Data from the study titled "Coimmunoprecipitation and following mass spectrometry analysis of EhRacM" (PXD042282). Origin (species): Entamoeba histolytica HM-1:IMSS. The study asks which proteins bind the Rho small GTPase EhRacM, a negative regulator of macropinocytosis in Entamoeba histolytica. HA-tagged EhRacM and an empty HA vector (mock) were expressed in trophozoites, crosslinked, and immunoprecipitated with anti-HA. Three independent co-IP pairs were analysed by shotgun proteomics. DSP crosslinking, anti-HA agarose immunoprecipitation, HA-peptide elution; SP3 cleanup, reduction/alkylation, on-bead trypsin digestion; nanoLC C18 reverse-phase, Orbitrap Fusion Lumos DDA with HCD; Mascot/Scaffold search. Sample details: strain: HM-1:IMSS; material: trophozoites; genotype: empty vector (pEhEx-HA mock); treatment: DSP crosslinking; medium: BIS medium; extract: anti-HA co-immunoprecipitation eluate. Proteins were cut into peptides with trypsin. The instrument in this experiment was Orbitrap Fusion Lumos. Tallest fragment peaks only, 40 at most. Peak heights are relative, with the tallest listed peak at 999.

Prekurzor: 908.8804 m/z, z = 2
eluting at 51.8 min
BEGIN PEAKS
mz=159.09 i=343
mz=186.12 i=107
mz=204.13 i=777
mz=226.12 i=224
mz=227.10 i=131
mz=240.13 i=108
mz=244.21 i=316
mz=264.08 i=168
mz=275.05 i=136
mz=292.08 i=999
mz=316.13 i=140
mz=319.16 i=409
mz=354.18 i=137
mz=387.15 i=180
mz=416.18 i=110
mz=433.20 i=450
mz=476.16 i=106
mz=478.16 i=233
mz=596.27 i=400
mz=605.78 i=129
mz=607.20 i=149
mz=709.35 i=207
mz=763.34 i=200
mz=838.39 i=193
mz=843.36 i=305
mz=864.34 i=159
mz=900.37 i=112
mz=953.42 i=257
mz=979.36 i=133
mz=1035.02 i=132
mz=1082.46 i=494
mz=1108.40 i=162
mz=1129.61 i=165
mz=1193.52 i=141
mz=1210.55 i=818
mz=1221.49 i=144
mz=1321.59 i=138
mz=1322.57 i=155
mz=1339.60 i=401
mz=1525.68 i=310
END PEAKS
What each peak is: 159.09 (imm W) | 186.12 (y2-18) | 204.13 (y2) | 264.08 (a2) | 292.08 (b2) | 316.13 (int WE) | 319.16 (y3) | 416.18 (y4-17) | 433.20 (y4) | 476.16 (int C[Carbamidomethyl]WE) | 478.16 (b3) | 596.27 (y5) | 605.78 (y10^2) | 607.20 (b4) | 709.35 (y6) | 763.34 (y12^2) | 838.39 (y7) | 843.36 (y13^2) | 864.34 (b6) | 900.37 (p-17^2) | 953.42 (y8) | 979.36 (b7) | 1082.46 (y9) | 1108.40 (b8) | 1210.55 (y10) | 1221.49 (b9) | 1321.59 (y11-18) | 1322.57 (y11-17) | 1339.60 (y11) | 1525.68 (y12)
Peptide call: MC[Carbamidomethyl]WEKEDELYNDGK [almost certain, 99%]
PTMs: carbamidomethylation on C2
Calculated monoisotopic mass: 1815.7444 Da
Precursor error: +1.0 ppm
Explained intensity: 84%
Bond coverage: 12 of 13
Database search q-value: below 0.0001